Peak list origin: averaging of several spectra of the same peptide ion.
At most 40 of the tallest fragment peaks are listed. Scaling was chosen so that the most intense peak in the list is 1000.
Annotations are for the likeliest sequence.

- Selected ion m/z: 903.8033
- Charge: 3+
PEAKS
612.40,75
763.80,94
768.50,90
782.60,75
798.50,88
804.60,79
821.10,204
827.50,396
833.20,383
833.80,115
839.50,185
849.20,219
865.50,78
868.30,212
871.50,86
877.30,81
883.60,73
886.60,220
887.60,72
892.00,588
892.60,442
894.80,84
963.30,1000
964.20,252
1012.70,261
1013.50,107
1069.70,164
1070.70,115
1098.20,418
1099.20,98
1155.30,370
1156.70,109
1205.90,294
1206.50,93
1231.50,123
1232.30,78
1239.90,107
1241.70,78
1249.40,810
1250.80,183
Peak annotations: y5 = 612.40, y15++ = 763.80, b8-NH3 = 768.50, y7 = 782.60, y25+++ = 833.20, y8 = 839.50, y17++ = 849.20, b18++ = 886.60, y19++ = 963.30, y20++ = 1012.70, y21++ = 1069.70, y22++ = 1098.20, y23++ = 1155.30, y24++ = 1205.90, y25++ = 1249.40
Interpretation: VLSTNGNVIDGLFAAGEIVGGIHGENR - firm, 99%
Modifications: none; Elemental formula: C117H189N35O39; Monoisotopic mass: 2708.3882 Da; Backbone bonds with an ion: 13 of 26; From protein: Fumarate reductase (osm1, O13755); Protein positions: 449-475; Taxon: Schizosaccharomyces pombe

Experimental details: organism=Schizosaccharomyces pombe. Note that fragmentation was by CID. Fragment tolerance: 0.5 m/z.